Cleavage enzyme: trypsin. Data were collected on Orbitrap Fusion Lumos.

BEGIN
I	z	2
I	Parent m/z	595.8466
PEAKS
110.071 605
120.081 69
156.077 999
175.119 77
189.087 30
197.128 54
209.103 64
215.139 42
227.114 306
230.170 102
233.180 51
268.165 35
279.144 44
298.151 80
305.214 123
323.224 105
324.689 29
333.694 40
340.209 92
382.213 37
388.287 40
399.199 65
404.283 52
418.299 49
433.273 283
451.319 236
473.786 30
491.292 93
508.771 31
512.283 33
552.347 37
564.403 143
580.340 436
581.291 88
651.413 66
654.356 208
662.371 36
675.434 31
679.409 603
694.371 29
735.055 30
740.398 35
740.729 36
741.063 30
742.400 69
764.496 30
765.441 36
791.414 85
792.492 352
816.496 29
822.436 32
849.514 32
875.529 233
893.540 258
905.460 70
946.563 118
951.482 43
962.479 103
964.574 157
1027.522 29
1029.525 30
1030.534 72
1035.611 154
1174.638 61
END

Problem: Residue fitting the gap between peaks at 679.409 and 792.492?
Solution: Between the peaks lies a gap of 113.083, matching leucine or isoleucine (L/I), for which the residue mass is 113.084.

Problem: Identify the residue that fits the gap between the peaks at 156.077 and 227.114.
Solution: The observed gap, 71.037, agrees with the residue mass of alanine (A), 71.037.

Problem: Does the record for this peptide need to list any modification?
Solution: Yes. Present: a TMTpro tag on the N-terminus.

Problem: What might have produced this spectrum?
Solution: (+304.21)-QFVLTAAH
Probability: 0.99

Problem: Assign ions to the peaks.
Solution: 156.08 is y1+ | 110.07 is imm(H) | 679.41 is b3+ | 580.34 is b2+ | 792.49 is b4+ | 227.11 is y2+ | 433.27 is b1+ | 893.54 is b5+ | 875.53 is b5-H2O+ | 964.57 is b6+ | 1035.61 is b7+ | 305.21 is tag ion | 946.56 is b6-H2O+ | 298.15 is y3+ | 120.08 is imm(F) | 651.41 is a3+ | 399.20 is y4+ | 209.10 is y2-H2O+ | 197.13 is int(LT-H2O) | 215.14 is int(LT) | 552.35 is a2+ | 512.28 is y5+ | 764.50 is a4+

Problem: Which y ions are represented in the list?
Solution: y1, y2, y3, y4 and y5.

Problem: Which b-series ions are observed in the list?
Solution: b1, b2, b3, b4, b5, b6 and b7.

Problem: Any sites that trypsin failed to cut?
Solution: No, none.

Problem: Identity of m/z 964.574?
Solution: m/z 964.574 corresponds to b6+, i.e. the first 6 residues (QFVLTA), charge 1+.